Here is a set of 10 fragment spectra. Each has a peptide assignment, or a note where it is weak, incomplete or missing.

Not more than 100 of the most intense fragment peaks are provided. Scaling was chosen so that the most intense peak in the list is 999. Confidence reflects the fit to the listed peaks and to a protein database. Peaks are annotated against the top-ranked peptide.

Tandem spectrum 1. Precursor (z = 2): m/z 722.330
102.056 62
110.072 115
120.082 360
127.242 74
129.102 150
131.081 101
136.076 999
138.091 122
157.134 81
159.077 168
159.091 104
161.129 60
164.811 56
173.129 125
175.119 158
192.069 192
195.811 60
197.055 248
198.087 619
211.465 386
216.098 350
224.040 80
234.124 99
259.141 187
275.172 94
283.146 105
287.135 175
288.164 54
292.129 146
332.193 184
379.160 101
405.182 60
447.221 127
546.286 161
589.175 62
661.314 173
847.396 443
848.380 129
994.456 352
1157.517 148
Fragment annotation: none made
Match: no peptide assigned
Precursor neutral mass: 1442.645 Da

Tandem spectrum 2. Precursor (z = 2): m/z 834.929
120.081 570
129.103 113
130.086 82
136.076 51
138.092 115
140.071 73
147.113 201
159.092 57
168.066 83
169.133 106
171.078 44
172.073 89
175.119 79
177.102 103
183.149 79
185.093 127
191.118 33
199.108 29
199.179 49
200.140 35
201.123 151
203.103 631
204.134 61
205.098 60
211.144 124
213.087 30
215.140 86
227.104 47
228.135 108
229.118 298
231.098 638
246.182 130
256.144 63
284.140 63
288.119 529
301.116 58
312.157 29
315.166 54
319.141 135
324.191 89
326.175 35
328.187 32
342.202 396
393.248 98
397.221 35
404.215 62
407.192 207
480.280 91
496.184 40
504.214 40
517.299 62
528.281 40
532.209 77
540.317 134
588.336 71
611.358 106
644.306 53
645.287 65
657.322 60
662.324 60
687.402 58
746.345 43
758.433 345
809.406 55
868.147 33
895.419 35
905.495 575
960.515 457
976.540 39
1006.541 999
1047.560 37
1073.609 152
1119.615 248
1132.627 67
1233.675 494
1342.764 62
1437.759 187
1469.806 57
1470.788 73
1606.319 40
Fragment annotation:
1006.541: y(8)
231.098: b(2)
203.103: a(2)
905.495: y(7)
120.081: imm(F)
288.119: b(3)
1233.675: y(10)
758.433: y(6)
1119.615: y(9)
147.113: y(1)
1437.759: y(12)
319.141: internal GFN
540.317: y(4)
246.182: y(2)
129.103: y(1)-H2O
228.135: internal NL
611.358: y(5)
177.102: internal GF-CO
393.248: y(3)
215.140: internal LT
130.086: y(1)-NH3
532.209: b(5)-NH3
645.287: b(6)-NH3
662.324: b(6)
205.098: internal GF
644.306: b(6)-H2O
746.345: b(7)-NH3
200.140: internal NL-CO
213.087: b(2)-H2O
Match: TEGFNLTFFAFFVK at M+1 (confidence 99%)
Organism: Bacillus subtilis
Precursor neutral mass: 1667.843 Da (M+1 peak)

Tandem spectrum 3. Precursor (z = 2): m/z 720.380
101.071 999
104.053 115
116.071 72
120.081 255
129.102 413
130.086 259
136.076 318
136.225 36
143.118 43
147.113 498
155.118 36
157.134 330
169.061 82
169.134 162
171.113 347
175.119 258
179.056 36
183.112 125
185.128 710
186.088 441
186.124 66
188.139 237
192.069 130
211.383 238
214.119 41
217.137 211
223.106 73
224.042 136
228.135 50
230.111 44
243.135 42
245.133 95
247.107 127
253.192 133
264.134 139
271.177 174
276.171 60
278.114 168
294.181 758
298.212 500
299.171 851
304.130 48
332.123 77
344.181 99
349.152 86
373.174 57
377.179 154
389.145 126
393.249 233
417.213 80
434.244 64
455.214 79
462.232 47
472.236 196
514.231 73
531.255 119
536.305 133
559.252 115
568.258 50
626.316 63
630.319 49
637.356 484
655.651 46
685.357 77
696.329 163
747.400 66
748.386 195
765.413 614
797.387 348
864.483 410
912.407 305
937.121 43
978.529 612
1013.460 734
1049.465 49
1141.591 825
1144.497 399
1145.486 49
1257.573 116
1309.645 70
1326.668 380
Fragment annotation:
101.071: imm(Q)
299.171: b(3)
1141.591: y(9)
294.181: y(2)
765.413: y(6)
978.529: y(8)
147.113: y(1)
637.356: y(5)
186.088: internal GQ
129.102: y(1)-H2O
864.483: y(7)
1326.668: y(11)
171.113: b(2)
136.076: imm(Y)
130.086: y(1)-NH3
120.081: imm(F)
393.249: y(3)
748.386: y(6)-NH3
271.177: a(3)
278.114: internal YN
377.179: internal YNV
536.305: y(4)
559.252: b(5)-NH3
344.181: internal TE(me)V
349.152: internal GQY
1309.645: y(11)-NH3
186.124: internal NV-CO
747.400: y(6)-H2O
626.316: y(10)-H2O++
276.171: y(2)-H2O
373.174: internal QTE(me)
228.135: internal VQ
462.232: b(4)
230.111: internal QT
143.118: a(2)
243.135: internal E(me)V
214.119: internal NV
Match: IGQYNVQTE(me)VFK (confidence 90%)
Precursor neutral mass: 1438.745 Da

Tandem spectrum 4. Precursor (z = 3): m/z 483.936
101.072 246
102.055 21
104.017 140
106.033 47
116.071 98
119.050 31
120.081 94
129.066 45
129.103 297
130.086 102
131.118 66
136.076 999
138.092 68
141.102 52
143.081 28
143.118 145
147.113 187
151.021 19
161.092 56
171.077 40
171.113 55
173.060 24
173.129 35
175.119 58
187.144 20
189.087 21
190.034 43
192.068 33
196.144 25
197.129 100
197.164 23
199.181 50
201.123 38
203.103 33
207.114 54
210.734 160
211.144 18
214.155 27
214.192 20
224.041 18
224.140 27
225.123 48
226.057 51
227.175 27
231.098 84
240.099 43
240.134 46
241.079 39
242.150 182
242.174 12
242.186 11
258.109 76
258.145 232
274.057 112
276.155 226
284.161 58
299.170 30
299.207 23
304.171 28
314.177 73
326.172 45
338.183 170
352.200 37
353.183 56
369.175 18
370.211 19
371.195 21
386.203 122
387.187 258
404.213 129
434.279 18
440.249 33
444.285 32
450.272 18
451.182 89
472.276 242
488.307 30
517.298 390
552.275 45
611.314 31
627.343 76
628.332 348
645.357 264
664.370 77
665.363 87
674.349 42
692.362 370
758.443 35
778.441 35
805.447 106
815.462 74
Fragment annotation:
136.076: imm(Y)
517.298: y(4)
692.362: b(6)
628.332: y(5)-NH3
129.103: y(1)-H2O
645.357: y(5)
387.187: y(3)-NH3
101.072: imm(Q)
472.276: b(4)
258.145: y(2)-H2O
276.155: y(2)
147.113: y(1)
242.150: internal LQ
143.118: internal GL-CO
404.213: y(3)
386.203: y(3)-H2O
805.447: b(7)
130.086: y(1)-NH3
451.182: internal SE(me)YG
231.098: internal SE(me)
664.370: a(6)
627.343: y(5)-H2O
258.109: internal QE
815.462: y(7)
314.177: y(5)-H2O++
353.183: internal LQE-H2O
171.113: internal GL
240.099: internal QE-H2O
674.349: b(6)-H2O
201.123: internal LS
173.129: internal LS-CO
758.443: y(6)
203.103: internal SE(me)-CO
444.285: a(4)
299.170: internal GLQ
214.155: internal LQ-CO
102.055: imm(E)
371.195: internal LQE
214.192: a(2)
370.211: internal QLQ
242.186: b(2)
Match: KLSE(me)YGLQLQEK (confidence 85%)
Organism: Bacillus subtilis
Precursor neutral mass: 1448.786 Da

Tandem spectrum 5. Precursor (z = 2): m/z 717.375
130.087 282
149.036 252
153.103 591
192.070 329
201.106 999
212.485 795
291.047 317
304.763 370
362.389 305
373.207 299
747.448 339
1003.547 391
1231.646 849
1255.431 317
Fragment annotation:
1231.646: y(11)
1003.547: y(9)
747.448: y(6)
373.207: internal ASTI
130.087: y(1)-NH3
Match: TTPMANASTIE(me)RK (confidence 25%); or TTPMANASTIER(me)K (confidence 15%)
Localization is not certain.
Precursor neutral mass: 1432.735 Da

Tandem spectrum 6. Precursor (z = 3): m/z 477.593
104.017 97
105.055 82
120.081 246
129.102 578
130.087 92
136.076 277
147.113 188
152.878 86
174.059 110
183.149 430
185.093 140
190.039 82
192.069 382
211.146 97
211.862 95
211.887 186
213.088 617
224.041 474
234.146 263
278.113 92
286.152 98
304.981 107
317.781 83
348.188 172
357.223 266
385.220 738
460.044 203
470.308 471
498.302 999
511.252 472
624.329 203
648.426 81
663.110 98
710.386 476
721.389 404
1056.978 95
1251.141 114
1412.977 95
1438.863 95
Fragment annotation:
498.302: b(4)
385.220: b(3)
213.088: internal PD
129.102: y(1)-H2O
710.386: b(6)
511.252: y(4)
470.308: a(4)
183.149: internal LP-CO
721.389: y(6)
136.076: imm(Y)
357.223: a(3)
234.146: y(2)
147.113: y(1)
348.188: y(3)
185.093: internal PD-CO
286.152: b(2)
211.146: internal LP
130.087: y(1)-NH3
278.113: internal YN
Match: R(me)DVLPDPIYNSK (confidence 50%); or RD(me)VLPDPIYNSK (confidence 40%)
Localization is not certain.
Organism: Bacillus subtilis
Precursor neutral mass: 1429.757 Da

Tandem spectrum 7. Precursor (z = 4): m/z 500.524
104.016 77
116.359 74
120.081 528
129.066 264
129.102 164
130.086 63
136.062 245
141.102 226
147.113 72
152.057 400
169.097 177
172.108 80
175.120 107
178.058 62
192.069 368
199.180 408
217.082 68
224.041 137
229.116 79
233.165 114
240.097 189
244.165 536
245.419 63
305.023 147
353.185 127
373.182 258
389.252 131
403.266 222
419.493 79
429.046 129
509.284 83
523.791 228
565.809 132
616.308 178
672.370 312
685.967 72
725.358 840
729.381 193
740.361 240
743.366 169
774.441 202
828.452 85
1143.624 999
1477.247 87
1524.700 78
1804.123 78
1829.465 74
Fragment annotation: none made
Match: no peptide assigned
Precursor neutral mass: 1998.067 Da

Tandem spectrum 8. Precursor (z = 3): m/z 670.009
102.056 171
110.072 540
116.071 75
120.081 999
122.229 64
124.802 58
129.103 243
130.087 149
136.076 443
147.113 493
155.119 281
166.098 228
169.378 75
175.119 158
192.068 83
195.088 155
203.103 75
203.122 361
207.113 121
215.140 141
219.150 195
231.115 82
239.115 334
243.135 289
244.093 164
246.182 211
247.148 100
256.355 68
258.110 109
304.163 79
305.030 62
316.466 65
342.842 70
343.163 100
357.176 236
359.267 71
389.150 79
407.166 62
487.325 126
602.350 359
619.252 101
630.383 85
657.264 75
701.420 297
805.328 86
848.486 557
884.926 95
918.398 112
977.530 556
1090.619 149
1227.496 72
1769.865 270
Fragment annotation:
120.081: imm(F)
848.486: y(7)
977.530: y(8)
147.113: y(1)
203.122: a(2)
602.350: y(5)
701.420: y(6)
243.135: internal IE
129.103: y(1)-H2O
357.176: internal DQL
246.182: y(2)
102.056: imm(E)
244.093: internal DQ
1090.619: y(9)
130.087: y(1)-NH3
215.140: internal IE-CO
487.325: y(4)
918.398: b(8)
258.110: internal E(me)N
619.252: b(5)
343.163: internal VDQ
805.328: b(7)
231.115: b(2)
389.150: internal ME(me)N
359.267: y(3)
Match: VME(me)NMDAIIEFVDQLVK (confidence 75%); or VMENMD(me)AIIEFVDQLVK (confidence 10%)
Localization is not certain.
Organism: Bacillus subtilis
Precursor neutral mass: 2007.005 Da

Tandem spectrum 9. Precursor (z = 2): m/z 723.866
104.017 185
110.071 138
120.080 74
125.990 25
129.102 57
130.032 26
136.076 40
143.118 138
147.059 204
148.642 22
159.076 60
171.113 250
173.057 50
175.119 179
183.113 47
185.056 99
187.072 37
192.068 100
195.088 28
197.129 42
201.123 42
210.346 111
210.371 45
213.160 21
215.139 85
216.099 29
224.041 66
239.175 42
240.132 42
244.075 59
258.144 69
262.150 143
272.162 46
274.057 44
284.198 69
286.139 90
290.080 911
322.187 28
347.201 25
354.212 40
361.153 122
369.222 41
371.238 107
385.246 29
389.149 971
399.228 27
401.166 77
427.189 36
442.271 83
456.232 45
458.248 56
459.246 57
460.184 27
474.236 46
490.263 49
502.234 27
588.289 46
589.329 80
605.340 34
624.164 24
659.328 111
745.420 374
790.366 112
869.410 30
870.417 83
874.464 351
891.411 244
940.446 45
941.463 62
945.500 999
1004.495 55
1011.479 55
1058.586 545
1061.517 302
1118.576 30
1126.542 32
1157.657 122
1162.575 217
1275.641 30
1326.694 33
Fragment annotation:
945.500: y(9)
389.149: b(3)
290.080: b(2)
1058.586: y(10)
745.420: y(7)
874.464: y(8)
147.059: a(1)
175.119: y(1)
1157.657: y(11)
361.153: a(3)
286.139: internal EGV
589.329: y(5)
284.198: internal VIA
159.076: internal EG-CO
490.263: y(4)
474.236: a(4)
187.072: internal EG
502.234: b(4)
347.201: y(3)
213.160: internal VI
Match: C[+71.0371]DVIAEGVVE[+14.0157]ATR (confidence 40%)
Precursor neutral mass: 1445.717 Da

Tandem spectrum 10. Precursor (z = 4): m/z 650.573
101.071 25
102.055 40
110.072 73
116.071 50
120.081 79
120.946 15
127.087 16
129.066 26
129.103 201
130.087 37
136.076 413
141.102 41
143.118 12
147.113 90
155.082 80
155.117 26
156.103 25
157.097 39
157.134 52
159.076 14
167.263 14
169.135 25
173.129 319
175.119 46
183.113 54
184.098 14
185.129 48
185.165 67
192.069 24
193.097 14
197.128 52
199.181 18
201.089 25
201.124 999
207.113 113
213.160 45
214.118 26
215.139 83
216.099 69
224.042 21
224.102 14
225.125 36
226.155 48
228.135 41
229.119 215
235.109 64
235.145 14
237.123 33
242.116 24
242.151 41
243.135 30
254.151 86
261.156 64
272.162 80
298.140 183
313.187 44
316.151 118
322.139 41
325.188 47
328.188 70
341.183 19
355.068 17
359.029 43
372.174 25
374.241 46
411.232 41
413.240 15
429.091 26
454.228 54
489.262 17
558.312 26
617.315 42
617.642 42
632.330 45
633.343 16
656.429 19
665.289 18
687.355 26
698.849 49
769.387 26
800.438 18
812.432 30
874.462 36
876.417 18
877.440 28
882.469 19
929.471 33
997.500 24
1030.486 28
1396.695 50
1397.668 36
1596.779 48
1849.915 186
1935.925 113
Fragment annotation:
201.124: a(2)
136.076: imm(Y)
229.119: b(2)
129.103: y(1)-H2O
1849.915: y(16)
298.140: b(3)-H2O
316.151: b(3)
207.113: internal AY-CO
147.113: y(1)
254.151: internal PGV
155.082: internal PG
272.162: internal SLA
110.072: imm(H)
261.156: y(2)
235.109: internal AY
454.228: internal PGVAE
157.134: internal LA-CO
1396.695: y(11)
698.849: y(11)++
1596.779: y(13)
185.129: internal LA
325.188: internal PGVA
374.241: y(3)
632.330: y(5)
617.315: y(16)+++
322.139: internal AYS
228.135: internal IN
102.055: imm(E)
157.097: internal GV
130.087: y(1)-NH3
769.387: y(6)
201.089: internal AE
997.500: y(8)
242.116: internal SPG
882.469: y(7)
341.183: internal SPGV
489.262: y(4)
127.087: internal PG-CO
224.102: internal SPG-H2O
Match: DLSLAYSPGVAEPC[+71.0371]KDIHE[+14.0157]DINK (confidence 35%)
Precursor neutral mass: 2598.263 Da

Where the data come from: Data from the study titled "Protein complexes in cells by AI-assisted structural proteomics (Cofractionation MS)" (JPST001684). Material from Bacillus subtilis subsp. subtilis str. 168 was analysed. The protease used was trypsin. Instrument | Q Exactive.